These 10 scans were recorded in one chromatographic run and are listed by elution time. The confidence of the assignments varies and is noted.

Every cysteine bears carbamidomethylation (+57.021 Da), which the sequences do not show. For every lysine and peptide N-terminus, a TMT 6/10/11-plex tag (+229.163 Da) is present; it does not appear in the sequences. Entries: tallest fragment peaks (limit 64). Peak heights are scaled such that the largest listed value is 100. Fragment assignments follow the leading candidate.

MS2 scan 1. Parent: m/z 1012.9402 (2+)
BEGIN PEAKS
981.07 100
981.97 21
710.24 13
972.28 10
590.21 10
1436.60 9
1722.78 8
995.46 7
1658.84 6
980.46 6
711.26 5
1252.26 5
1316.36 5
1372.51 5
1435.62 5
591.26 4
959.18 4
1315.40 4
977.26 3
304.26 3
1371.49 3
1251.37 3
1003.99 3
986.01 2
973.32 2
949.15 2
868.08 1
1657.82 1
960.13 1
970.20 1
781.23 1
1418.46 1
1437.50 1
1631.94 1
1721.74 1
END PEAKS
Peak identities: y2 at 304.26, y5 at 590.21, y5 isotope at 591.26, b4 at 710.24, b4 isotope at 711.26, precursor-H2O++ at 1003.99, y11 at 1315.40, b10 at 1435.62, b13 at 1721.74
Candidate: TYTDAM[Oxidation]QTYN[Deamidated]GNDER (favoured)
Observed mass: 2023.866 Da

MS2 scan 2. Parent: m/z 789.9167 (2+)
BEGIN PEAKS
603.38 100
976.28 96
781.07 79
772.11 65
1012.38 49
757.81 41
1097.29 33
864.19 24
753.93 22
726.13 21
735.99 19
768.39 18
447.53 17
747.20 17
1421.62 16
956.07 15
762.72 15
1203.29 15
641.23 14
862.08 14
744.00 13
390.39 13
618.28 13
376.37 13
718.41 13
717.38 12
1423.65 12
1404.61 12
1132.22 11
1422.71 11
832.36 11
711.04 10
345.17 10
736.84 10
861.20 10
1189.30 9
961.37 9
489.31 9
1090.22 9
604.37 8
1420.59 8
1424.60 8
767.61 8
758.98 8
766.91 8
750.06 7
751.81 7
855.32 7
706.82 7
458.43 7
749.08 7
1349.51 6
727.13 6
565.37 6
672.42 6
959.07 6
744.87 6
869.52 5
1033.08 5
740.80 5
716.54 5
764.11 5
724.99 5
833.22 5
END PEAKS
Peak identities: y1 at 376.37, b1 at 390.39, y2 at 447.53, b2 at 489.31, y4 at 603.38, y4 isotope at 604.37, b3 at 618.28, y5 at 718.41, b4 at 747.20, precursor-H2O++ at 781.07, y6 at 832.36, y6 isotope at 833.22, b5 at 861.20, y7 at 961.37, b6 at 976.28
Candidate: CVEENN[Deamidated]GVAK (secure)
Mods: deamidation on N6
Formula: C60[13C]8H113N15[15N]2O23S
Precursor mass error: +4.0 ppm
Protein: Neutral amino acid transporter B(0) (SLC1A5, Q15758)
Observed mass: 1577.819 Da

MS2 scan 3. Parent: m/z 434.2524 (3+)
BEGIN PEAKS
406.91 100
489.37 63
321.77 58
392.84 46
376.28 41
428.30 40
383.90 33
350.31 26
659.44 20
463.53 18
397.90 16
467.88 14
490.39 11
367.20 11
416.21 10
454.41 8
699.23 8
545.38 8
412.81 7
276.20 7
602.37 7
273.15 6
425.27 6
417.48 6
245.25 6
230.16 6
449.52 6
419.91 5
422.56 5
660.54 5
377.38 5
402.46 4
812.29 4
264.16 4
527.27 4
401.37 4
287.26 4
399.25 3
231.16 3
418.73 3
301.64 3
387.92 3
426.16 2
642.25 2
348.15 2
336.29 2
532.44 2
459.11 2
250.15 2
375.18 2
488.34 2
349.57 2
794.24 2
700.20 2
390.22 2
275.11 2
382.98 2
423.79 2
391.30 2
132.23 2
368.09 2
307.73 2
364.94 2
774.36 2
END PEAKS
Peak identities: b2++ at 264.16, b3++ at 321.77, b4++ at 350.31, b1 at 367.20, b1 isotope at 368.09, y1 at 376.28, y1 isotope at 377.38, y5++ at 387.92, b5-H2O++ at 397.90, b5++ at 406.91, precursor-H2O+++ at 428.30, b6-H2O++ at 454.41, b6++ at 463.53, y6++ at 467.88, y2 at 489.37, y2 isotope at 490.39, b2 at 527.27, y3 at 602.37, b3 at 642.25, y4 at 659.44, y4 isotope at 660.54, b4 at 699.23, b4 isotope at 700.20, b5 at 812.29
Candidate: HCN[Deamidated]GILK (secure)
Mods: deamidation on N3
Formula: C51[13C]8H99N13[15N]2O15S
Precursor mass error: -1.6 ppm
Protein: Bromodomain-containing protein 2 (BRD2, P25440)
Observed mass: 1299.735 Da

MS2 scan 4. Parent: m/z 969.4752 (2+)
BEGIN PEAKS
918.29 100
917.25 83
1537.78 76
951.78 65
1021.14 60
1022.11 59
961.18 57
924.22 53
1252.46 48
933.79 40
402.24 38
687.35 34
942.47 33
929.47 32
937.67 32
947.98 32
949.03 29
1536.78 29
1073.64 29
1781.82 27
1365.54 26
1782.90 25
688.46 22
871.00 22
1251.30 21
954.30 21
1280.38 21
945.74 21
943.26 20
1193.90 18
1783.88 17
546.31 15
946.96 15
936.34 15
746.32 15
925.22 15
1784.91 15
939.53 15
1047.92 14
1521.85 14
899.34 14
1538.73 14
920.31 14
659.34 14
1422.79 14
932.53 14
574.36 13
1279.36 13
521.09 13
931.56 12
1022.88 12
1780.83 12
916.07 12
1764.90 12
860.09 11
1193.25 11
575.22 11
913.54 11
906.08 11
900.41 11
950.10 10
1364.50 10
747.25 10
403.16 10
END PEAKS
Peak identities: b2 at 402.24, b2 isotope at 403.16, b4 at 546.31, y6 at 574.36, b5 at 659.34, y7 at 687.35, b6 at 746.32, y9-H2O at 899.34, b7 at 906.08, y9 at 917.25, precursor-NH3++ at 961.18, b8 at 1021.14, b10 at 1251.30, y12 at 1279.36, b11 at 1364.50, y15 at 1536.78
Candidate: GDGSLSCN[Deamidated]TEIGVGVSR (secure)
Mods: deamidation on N8
Formula: C75[13C]4H133N22[15N]O31S
Precursor mass error: -0.2 ppm
Protein: Fibrillin-2 (FBN2, P35556)
Observed mass: 1936.936 Da

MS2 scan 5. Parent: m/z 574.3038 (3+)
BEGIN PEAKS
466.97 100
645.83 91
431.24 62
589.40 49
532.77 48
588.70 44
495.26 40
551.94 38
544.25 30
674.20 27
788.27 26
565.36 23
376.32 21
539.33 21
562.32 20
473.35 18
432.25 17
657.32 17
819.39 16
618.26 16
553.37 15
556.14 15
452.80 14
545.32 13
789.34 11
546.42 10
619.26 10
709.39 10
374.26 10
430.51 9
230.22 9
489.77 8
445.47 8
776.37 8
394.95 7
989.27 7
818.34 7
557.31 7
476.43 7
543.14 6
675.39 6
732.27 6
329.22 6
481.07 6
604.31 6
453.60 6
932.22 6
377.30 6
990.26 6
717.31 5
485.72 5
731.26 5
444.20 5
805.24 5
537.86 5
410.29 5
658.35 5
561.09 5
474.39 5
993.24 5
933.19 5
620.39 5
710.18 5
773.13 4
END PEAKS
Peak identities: y6++ at 329.22, y3 at 374.26, y4 at 431.24, y4 isotope at 432.25, b6++ at 466.97, y5 at 544.25, b8++ or y10++ at 588.70, b9++ at 645.83, y6 at 657.32, y6 isotope at 658.35, b10++ at 674.20, b11++ at 709.39, b5 at 819.39
Candidate: M[Oxidation]PACNIMLLGAQR as its M+1 isotope (probable); else MP[Oxidation]ACNIMLLGAQR as its M+1 isotope (outside chance)
The doubt is over which residue is modified.
Mods: oxidation on M1
Formula: C69[13C]4H127N20[15N]O20S3
Protein: U4/U6 small nuclear ribonucleoprotein Prp31 (PRPF31, Q8WWY3)
Observed mass: 1719.890 Da (M+1 peak)

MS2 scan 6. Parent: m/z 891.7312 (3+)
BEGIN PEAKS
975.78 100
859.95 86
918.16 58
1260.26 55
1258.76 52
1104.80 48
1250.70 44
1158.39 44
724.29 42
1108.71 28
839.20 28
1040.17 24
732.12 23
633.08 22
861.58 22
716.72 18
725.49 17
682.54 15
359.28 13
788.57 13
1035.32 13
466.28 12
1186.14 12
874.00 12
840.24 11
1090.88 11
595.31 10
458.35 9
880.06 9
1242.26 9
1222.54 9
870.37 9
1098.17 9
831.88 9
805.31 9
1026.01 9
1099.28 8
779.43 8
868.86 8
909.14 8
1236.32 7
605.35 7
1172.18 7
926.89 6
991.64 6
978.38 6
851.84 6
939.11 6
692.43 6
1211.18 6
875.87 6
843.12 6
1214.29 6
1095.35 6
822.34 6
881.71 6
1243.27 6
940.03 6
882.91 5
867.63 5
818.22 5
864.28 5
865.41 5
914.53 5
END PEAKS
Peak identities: no assignments
Candidate: not identified
Observed mass: 2672.172 Da

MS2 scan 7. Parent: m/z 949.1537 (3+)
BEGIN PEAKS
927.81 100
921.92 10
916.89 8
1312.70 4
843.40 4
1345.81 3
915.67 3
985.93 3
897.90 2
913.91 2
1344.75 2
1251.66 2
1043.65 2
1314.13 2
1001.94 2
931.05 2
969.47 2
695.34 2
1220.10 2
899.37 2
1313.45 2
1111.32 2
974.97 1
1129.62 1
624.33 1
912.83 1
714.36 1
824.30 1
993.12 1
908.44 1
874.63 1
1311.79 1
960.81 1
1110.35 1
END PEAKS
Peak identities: b5 at 843.40, y18++ at 1251.66
Candidate: INQEEQRPVQMM[Oxidation]YQEATFK as its M+1 isotope (uncertain); else INQEEQRPVQM[Oxidation]MYQEATFK as its M+1 isotope (outside chance); else INQEEQRP[Oxidation]VQMMYQEATFK as its M+1 isotope (outside chance)
The doubt is over which residue is modified.
Protein: Serpin B9 (SERPINB9, P50453)
Observed mass: 2844.439 Da (M+1 peak)

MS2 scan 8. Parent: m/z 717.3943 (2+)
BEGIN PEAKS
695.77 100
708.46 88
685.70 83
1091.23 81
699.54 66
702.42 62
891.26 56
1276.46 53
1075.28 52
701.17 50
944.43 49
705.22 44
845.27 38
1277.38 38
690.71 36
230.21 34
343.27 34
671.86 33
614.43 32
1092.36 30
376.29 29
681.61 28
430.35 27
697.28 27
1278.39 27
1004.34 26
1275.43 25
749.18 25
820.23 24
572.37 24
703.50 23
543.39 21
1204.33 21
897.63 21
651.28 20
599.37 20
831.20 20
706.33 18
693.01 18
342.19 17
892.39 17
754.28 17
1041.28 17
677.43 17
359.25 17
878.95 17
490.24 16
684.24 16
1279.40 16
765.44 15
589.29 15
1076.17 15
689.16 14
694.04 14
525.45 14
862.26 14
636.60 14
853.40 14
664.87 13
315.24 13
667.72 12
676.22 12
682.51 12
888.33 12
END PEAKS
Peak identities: a1 at 315.24, b1 at 343.27, y3 at 359.25, b2 at 430.35, y4 at 490.24, b3-H2O at 525.45, b3 at 543.39, y5 at 589.29, b4 at 614.43, precursor-H2O++ at 708.46, y6 at 749.18, y7 at 820.23, b6 at 845.27, y8 at 891.26, y8 isotope at 892.39, b7 at 944.43, y9 at 1004.34, b8 at 1075.28, b8 isotope at 1076.17, y10 at 1091.23, y10 isotope at 1092.36
Candidate: LSLAACVMPSR (secure)
Mods: only the fixed ones
Formula: C58[13C]4H109N16[15N]O17S2
Precursor mass error: +0.5 ppm
Protein: Stalled ribosome sensor GCN1 (GCN1, Q92616)
Observed mass: 1432.774 Da

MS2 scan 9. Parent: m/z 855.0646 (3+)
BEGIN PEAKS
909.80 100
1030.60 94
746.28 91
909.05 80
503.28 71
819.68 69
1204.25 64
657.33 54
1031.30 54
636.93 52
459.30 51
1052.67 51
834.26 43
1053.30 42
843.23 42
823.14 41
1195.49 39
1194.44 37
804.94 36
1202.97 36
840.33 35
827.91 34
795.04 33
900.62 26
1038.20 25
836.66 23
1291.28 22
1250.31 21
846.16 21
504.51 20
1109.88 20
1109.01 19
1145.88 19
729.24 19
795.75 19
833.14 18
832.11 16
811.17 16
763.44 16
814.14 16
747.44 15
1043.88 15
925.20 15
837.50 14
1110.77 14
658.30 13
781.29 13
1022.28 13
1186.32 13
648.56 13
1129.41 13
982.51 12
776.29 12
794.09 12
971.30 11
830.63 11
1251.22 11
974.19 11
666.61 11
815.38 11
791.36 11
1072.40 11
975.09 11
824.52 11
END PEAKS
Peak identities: b2 at 459.30, y4 at 503.28, y6-NH3 at 729.24, y6 at 746.28, y6 isotope at 747.44, y13++ at 763.44, b5-H2O at 776.29, b12++ at 795.75, y14++ at 819.68, b14++ at 909.80, b6 at 925.20, y17++ at 971.30, b16++ at 1031.30, y18++ at 1052.67, b17-H2O++ at 1072.40, b19++ at 1195.49, y10 at 1204.25
Candidate: NDYATMLPDSTEIDQDTINR with a sodium ion in place of a proton (+21.982 Da); the site is not settled (probable)
Protein: Collagen alpha-2(VI) chain (COL6A2, P12110)
Observed mass: 2562.172 Da

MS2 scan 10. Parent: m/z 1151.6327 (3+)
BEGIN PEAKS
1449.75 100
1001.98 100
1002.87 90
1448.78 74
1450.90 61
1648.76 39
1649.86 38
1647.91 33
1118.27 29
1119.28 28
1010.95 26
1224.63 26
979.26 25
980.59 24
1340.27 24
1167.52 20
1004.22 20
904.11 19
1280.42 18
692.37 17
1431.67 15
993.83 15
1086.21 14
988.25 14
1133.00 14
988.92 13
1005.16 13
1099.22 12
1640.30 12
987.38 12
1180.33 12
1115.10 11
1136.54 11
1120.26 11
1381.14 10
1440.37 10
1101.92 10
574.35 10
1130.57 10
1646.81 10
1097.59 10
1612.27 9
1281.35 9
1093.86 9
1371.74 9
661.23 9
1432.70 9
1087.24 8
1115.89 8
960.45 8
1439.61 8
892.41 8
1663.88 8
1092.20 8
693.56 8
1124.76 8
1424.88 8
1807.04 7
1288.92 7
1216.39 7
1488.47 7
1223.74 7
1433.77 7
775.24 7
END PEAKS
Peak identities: b3 at 574.35, b4 at 661.23, y13++ at 904.11, y14++ or y23+++ at 960.45, y7 at 980.59, b7-NH3 at 987.38, b14++ at 1001.98, y15++ at 1010.95, b16++ at 1086.21, b17++ at 1136.54, y18++ at 1167.52, b18++ at 1180.33, y19++ at 1224.63, b20++ or y20-H2O++ at 1280.42, y20++ at 1288.92, b11 at 1431.67, b11 isotope at 1432.70, y23++ at 1439.61, y12 at 1449.75, y12 isotope at 1450.90, b24++ at 1488.47, y13 at 1807.04
Candidate: SQESLTENPSETLKPATSISSISQ[Deamidated]TK as its M+1 isotope (favoured); else SQESLTENPSETLKPATSISSISQTK as its M+2 isotope (outside chance)
Deamidation and a 13C precursor both add about 1 Da.
Protein: Neurobeachin (NBEA, Q8NFP9)
Observed mass: 3451.876 Da (M+1 peak)

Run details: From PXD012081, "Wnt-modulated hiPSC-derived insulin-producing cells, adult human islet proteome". The sample is from Homo sapiens. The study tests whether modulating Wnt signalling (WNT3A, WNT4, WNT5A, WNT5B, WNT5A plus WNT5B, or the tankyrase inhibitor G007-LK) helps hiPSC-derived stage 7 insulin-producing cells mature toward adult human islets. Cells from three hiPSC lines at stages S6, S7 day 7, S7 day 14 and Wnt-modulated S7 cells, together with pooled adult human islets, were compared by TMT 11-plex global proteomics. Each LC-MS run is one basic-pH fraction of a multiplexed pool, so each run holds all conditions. Experimental condition: run type: fraction series; material: hiPSC-derived pancreatic endocrine cells and adult pancreatic islets (mixed in TMT pool); extract: basic pH reversed-phase peptide fraction. Proteins were proteolysed with trypsin. The peptide ions were fragmented by CID; the mass spectrometer was Orbitrap Fusion. Expect fragment mass errors of up to 0.5 m/z.